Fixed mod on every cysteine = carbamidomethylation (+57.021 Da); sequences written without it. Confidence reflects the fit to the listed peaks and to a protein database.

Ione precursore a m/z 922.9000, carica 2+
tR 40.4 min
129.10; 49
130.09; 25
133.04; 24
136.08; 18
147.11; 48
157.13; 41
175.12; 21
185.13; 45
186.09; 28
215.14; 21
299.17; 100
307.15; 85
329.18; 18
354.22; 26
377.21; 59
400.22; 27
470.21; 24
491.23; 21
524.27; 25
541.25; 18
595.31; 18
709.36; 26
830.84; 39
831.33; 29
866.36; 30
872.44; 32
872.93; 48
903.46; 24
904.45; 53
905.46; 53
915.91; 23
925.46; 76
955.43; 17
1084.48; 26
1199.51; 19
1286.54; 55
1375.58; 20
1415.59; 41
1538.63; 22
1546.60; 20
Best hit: LANMESDEEREAYCK
Estimated confidence: confident, 99%
Elemental formula: C74H117N21O30S2; Theoretical neutral mass: 1843.7717 Da; Error: +7.5 ppm; Share of listed intensity explained: 57%; Bonds covered: 12 of 14; Protein: Obg-like ATPase 1 (YBN5, A0A1D8PDE8); Location: 273-287; Order not fixed by the main ion series: E9-E11
Assignments:
129.10 y1-H2O
130.09 y1-NH3
133.04 imm C(cam)
136.08 imm Y
147.11 y1
157.13 a2
185.13 b2
186.09 AN internal
299.17 b3
307.15 y2
470.21 y3
541.25 y4
830.84 y13^2+
866.36 y14^2+
955.43 y7
1084.48 y8
1199.51 y9
1286.54 y10
1375.58 b12
1415.59 y11
1538.63 b13
1546.60 y12

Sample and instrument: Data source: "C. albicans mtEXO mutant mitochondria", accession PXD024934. Biological source: Candida albicans. Experimental condition: material: isolated mitochondria; extract: FASP trypsin digest. Digested with trypsin. MS instrument: LTQ Orbitrap Elite | fragmentation: HCD.